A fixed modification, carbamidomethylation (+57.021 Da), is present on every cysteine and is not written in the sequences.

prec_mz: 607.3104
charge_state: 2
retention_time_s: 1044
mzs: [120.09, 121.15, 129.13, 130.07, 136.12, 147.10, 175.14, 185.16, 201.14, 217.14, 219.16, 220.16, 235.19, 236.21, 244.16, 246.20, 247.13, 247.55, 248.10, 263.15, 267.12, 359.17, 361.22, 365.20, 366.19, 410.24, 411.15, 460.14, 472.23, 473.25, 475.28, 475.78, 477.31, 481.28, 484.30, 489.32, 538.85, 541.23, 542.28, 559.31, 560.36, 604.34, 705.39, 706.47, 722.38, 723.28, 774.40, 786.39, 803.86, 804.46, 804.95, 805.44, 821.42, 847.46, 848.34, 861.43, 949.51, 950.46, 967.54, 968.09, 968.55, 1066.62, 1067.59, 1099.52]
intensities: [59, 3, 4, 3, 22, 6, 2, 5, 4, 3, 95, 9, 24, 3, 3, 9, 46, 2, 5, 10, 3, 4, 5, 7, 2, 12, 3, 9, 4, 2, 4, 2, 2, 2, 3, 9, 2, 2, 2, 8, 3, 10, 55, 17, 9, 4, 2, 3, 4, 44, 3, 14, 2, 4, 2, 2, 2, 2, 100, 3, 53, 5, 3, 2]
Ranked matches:
1. FVYVTDQDVK (firm)
Elemental formula: C56H84N12O18; Precursor mass error: +3.0 ppm; Explained intensity: 61%; Backbone bonds with an ion: 9 of 9; Protein match: Nitroreductase (Nmar_0360, A9A472); Species: Nitrosopumilus maritimus; Precursor neutral mass: 1212.606 Da
Assigned peaks: 147.10 = y1 +K | 246.20 = y2 +V | 361.22 = y3 +D | 489.32 = y4 +Q | 604.34 = y5 +D | 705.39 = y6 +T | 804.46 = y7 +V | 967.54 = y8 +Y | 484.30 = y8 2+ | 1066.62 = y9 +V | 247.13 = b2 +FV | 410.24 = b3 +Y | 1067.59 = b9 | 129.13 = y1-H2O | 472.23 = y4-NH3 | 786.39 = y7-H2O | 949.51 = y8-H2O | 219.16 = a2 | 481.28 = a4 | 136.12 = imm(Y) | 411.15 = b3 13C | 706.47 = y6 13C

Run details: The sample material stems from Nitrosopumilus maritimus SCM1. The sample: strain: SCM1; material: whole cells; medium: trace metal clean medium with 1 mM ammonia. Protease used: trypsin. MS instrument: Orbitrap Fusion. The fragment scans are low resolution (about ±0.5 m/z).